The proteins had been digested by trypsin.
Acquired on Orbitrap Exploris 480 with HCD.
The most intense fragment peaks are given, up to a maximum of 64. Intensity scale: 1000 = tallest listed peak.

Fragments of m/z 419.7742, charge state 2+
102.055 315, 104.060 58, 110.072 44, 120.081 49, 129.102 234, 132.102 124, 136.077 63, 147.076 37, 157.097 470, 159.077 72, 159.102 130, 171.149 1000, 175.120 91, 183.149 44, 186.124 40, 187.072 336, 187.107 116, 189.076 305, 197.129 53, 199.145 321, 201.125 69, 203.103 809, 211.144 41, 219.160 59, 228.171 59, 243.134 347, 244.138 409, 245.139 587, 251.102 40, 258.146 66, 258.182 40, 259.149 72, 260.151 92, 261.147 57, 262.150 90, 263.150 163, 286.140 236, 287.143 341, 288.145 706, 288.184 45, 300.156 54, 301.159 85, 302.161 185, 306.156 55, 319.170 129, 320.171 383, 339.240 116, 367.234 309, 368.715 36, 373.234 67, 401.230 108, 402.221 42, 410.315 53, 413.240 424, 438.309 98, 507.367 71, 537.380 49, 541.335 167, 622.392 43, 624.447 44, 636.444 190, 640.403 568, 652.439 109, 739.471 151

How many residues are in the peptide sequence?
Its length is 8 residues.

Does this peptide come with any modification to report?
None to report.

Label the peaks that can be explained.
171.149 a2, 199.145 b2, 203.103 y2, 339.240 int. KPL, 413.240 y4, 438.309 int. VKPL, 541.335 y5, 622.392 y6-H2O, 636.444 b6, 640.403 y6, 739.471 y7

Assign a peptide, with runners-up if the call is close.
VVVKPLPS 99%